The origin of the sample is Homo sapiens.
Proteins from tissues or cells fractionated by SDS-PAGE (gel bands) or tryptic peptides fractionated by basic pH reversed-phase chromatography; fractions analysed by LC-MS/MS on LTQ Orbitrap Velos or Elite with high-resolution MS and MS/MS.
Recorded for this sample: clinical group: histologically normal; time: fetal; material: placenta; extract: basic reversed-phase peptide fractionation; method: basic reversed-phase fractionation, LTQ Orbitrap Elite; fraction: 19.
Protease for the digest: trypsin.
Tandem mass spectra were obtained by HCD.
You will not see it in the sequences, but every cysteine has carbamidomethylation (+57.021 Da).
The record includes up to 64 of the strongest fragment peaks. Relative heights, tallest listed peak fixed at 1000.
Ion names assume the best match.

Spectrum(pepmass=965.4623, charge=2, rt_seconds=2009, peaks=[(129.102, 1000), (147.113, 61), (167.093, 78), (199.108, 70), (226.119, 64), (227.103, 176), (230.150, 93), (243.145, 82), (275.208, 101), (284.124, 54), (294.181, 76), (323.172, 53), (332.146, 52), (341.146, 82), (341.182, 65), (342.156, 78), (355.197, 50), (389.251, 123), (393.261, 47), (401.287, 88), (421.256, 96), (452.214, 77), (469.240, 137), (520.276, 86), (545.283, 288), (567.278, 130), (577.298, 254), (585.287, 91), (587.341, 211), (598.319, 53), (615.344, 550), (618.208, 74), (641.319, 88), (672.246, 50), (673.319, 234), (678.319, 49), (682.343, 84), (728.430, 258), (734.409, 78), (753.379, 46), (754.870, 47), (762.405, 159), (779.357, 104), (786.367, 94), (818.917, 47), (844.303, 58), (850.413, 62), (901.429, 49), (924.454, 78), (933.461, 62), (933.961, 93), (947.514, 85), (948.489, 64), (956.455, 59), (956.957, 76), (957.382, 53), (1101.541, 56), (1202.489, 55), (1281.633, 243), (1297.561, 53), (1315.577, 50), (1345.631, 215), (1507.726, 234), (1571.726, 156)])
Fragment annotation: 129.10 is y1-18, 615.34 is y5, 728.43 is y6, 1281.63 is y11-64, 673.32 is y11(2+), 1507.73 is y13-64, 1345.63 is y11, 1571.73 is y13, 469.24 is internal-PENK, 567.28 is b5-18, 389.25 is y3, 275.21 is y2, 786.37 is y13(2+), 933.96 is precursor-64(2+) 13C, 585.29 is b5, 641.32 is y11-64(2+), 682.34 is b6, 341.15 is internal-PEN, 956.96 is precursor-18(2+) 13C, 618.21 is internal-PM[Oxidation]EED, 341.18 is b3-18, 933.46 is precursor-64(2+), 850.41 is y14(2+), 147.11 is y1, 956.46 is precursor-18(2+), 1101.54 is y9, 1202.49 is b10, 598.32 is y5-17, 1297.56 is b11-18, 1315.58 is b11, 355.20 is internal-KPE
Peptide: ETKPEPM[Oxidation]EEDLPENKK 99%
Formula: C81H132N20O32S
Monoisotopic mass: 1928.9037 Da
Mass error: +3.3 ppm
Bonds covered: 10 of 15
Protein match: Stress-induced-phosphoprotein 1 (STIP1, P31948)
Species: Homo sapiens
Order taken from the database: E1-T2, P4-E5, E8-D10, P12-E13